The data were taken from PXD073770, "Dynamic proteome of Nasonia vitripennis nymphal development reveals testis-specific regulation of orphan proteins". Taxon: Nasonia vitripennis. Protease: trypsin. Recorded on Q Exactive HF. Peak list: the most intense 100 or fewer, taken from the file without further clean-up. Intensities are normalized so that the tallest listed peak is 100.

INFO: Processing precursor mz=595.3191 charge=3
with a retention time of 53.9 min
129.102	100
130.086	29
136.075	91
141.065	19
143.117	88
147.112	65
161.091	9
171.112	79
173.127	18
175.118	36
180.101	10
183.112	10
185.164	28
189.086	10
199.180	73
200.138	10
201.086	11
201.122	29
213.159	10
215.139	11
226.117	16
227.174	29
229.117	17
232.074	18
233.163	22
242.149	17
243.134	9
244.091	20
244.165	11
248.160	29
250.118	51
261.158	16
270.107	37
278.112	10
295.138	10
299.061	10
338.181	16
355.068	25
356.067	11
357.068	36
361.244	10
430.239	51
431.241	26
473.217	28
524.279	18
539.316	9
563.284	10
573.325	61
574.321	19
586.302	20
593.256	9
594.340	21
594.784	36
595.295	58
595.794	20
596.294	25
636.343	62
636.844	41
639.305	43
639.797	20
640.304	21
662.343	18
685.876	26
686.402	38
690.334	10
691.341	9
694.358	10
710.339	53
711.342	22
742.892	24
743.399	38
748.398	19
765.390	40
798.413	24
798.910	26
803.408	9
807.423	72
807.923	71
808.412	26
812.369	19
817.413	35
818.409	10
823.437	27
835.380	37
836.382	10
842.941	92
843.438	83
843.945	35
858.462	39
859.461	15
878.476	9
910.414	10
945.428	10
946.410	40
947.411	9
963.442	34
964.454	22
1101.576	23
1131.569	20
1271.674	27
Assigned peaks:
y1: 147.112
y2: 248.160
y3: 361.244
y5: 573.325
y6: 686.402
y8: 858.462
y10: 1101.576
y12: 1271.674
y12(2+): 636.343
y13(2+): 685.876
y14(2+): 742.892
y15(2+): 807.423
y16(2+): 842.941
b2: 171.112
y1-H2O: 129.102
y1-NH3: 130.086
y15-NH3(2+): 798.910
a2: 143.117
y12(2+)+i: 636.844
y14(2+)+i: 743.399
y15(2+)+i: 807.923
y16(2+)+i: 843.438
y16(2+)+2i: 843.945
y8+i: 859.461
Rank 1: VAENVGIDKGDIPDLTK
Reliability: 0.99
Modifications: none | Chemical formula: C77H130N20O28 | Calculated mass: 1782.9363 Da | Error: -0.5 ppm